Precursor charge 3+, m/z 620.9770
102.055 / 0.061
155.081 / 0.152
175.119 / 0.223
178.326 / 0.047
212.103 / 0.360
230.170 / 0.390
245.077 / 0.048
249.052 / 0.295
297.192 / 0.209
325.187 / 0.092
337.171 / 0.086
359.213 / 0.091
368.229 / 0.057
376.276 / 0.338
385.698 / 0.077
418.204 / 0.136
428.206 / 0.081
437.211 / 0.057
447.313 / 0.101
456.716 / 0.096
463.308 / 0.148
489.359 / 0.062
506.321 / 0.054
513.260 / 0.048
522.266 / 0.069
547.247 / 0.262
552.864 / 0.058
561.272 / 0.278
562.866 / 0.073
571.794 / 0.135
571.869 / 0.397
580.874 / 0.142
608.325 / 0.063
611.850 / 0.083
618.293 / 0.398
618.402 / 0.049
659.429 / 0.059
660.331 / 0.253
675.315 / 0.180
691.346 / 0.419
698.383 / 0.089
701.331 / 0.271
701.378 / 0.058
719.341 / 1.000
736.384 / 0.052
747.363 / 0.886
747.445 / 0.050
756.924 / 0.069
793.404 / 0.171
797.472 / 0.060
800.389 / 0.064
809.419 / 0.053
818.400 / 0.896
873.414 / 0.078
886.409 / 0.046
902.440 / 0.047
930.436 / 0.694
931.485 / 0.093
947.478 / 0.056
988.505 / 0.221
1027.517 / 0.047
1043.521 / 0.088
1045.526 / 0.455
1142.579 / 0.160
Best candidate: [+229.1629]-ESDGTPGGLASLENER - confident
Molecular formula: C73[13C]4H126N21[15N]O31 | Mass error: +1.5 ppm | Matched intensity: 69% | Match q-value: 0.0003 | Protein: Sorbin and SH3 domain-containing protein 1 (Sorbs1, Q62417) | Position in protein: 431-446 | Species: Mus musculus | Observed mass: 1859.909 Da | Order not fixed by the main ion series: S2-D3, N14-E15
What each peak is: 102.055: imm. E; 155.081: internal-PG; 175.119: y1; 212.103: internal-PGG; 230.170: tag ion; 325.187: internal-PGGL; 359.213: b1; 418.204: y3; 547.247: y4; 561.272: b3; 571.794: y11^2; 618.293: b4; 660.331: y5; 691.346: a5; 701.331: b5-18; 719.341: b5; 747.363: y6; 800.389: y7-18; 818.400: y7; 873.414: b7; 902.440: a8; 930.436: b8; 931.485: y8; 988.505: y9; 1027.517: y10-18; 1043.521: b9; 1045.526: y10; 1142.579: y11

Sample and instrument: The biological material was derived from Mus musculus. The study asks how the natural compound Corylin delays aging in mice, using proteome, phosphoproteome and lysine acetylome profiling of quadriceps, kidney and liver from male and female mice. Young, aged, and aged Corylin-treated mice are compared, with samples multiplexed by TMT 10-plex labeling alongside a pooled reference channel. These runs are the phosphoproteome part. Conditions of this sample: strain: C57BL/6J; material: quadriceps muscle; extract: TiO2 phosphopeptide enrichment (acetyl-lysine flow-through); sex: female; mixed groups: young, aged, aged + Corylin, pooled reference. Digestion of the proteins employed trypsin. Spectra were acquired on Orbitrap Fusion Lumos.